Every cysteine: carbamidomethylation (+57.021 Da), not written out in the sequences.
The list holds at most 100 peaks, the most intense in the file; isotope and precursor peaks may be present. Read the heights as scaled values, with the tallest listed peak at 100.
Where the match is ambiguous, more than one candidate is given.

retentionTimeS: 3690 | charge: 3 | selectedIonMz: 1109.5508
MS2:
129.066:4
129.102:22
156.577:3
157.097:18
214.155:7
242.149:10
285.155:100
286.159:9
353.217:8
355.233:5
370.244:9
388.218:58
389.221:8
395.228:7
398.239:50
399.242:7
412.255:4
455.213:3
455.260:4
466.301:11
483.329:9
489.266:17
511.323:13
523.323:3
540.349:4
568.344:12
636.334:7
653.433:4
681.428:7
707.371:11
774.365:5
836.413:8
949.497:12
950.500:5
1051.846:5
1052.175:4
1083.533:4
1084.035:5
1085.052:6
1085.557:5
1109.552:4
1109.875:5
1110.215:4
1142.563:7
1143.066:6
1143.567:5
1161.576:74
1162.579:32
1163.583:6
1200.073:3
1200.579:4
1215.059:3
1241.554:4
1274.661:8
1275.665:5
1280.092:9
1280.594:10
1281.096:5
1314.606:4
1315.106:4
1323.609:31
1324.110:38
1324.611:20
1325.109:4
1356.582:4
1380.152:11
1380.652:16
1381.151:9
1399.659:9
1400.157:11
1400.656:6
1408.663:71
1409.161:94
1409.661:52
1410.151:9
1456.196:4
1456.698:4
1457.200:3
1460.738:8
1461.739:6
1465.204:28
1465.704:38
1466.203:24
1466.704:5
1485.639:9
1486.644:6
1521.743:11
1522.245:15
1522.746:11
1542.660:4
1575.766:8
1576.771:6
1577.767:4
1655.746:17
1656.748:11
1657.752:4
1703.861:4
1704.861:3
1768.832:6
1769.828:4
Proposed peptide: GVQLLGLSCDDIQSHKDWIPDIEAFTPGSK
Confidence: 99%
Monoisotopic mass: 3325.6289 Da | Intensity explained: 90% | Backbone bonds with an ion: 21 of 29 | Protein match: Peroxiredoxin (DARMORV10_C05P35800.1, A0A816L1W2) | Order not fixed by the main ion series: G1-V2, I12-H15, P20-D21, P27-K30
Ions assigned: 388.218 = y4, 489.266 = y5, 636.334 = y6, 707.371 = y7, 836.413 = y8, 949.497 = y9, 1161.576 = y11, 1274.661 = y12, 1460.738 = y13, 1575.766 = y14, 1703.861 = y15, 1085.052 = y19^2+, 1142.563 = y20^2+, 1200.073 = y21^2+, 1280.092 = y22^2+, 1323.609 = y23^2+, 1380.152 = y24^2+, 1408.663 = y25^2+, 1465.204 = y26^2+, 1521.743 = y27^2+, 157.097 = b2, 285.155 = b3, 398.239 = b4, 511.323 = b5, 568.344 = b6, 681.428 = b7, 1083.533 = b19^2+, 1314.606 = y23-H2O^2+, 1399.659 = y25-H2O^2+, 1456.196 = y26-H2O^2+, 129.102 = a2, 370.244 = a4, 483.329 = a5, 540.349 = a6, 653.433 = a7, 1109.552 = precursor^3+, 214.155 = internal-QL-CO, 242.149 = internal-QL, 355.233 = internal-QLL, 412.255 = internal-QLLG, 455.213 = internal-PDIE, 286.159 = b3 isotope, 389.221 = y4 isotope, 399.242 = b4 isotope, 950.500 = y9 isotope, 1084.035 = b19^2+ isotope, 1085.557 = y19^2+ isotope, 1143.066 = y20^2+ isotope, 1143.567 = y20^2+ 2nd isotope, 1162.579 = y11 isotope, 1163.583 = y11 2nd isotope, 1200.579 = y21^2+ isotope, 1275.665 = y12 isotope, 1280.594 = y22^2+ isotope, 1281.096 = y22^2+ 2nd isotope, 1315.106 = y23-H2O^2+ isotope, 1324.110 = y23^2+ isotope, 1324.611 = y23^2+ 2nd isotope, 1325.109 = y23^2+ 3rd isotope, 1380.652 = y24^2+ isotope, 1381.151 = y24^2+ 2nd isotope, 1400.157 = y25-H2O^2+ isotope, 1400.656 = y25-H2O^2+ 2nd isotope, 1409.161 = y25^2+ isotope, 1409.661 = y25^2+ 2nd isotope, 1410.151 = y25^2+ 3rd isotope, 1456.698 = y26-H2O^2+ isotope, 1457.200 = y26-H2O^2+ 2nd isotope, 1461.739 = y13 isotope, 1465.704 = y26^2+ isotope, 1466.203 = y26^2+ 2nd isotope, 1466.704 = y26^2+ 3rd isotope, 1522.245 = y27^2+ isotope, 1522.746 = y27^2+ 2nd isotope, 1576.771 = y14 isotope, 1577.767 = y14 2nd isotope, 1704.861 = y15 isotope

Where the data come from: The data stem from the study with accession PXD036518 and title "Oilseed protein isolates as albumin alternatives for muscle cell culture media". Sample conditions: organism: Brassica napus; material: rapeseed protein isolate; extract: alkaline extraction, acid precipitation, soluble at pH 7.2, ultrafiltration 3 kDa. The digesting enzyme was trypsin. Fragmentation: HCD; instrument: Orbitrap Exploris 480.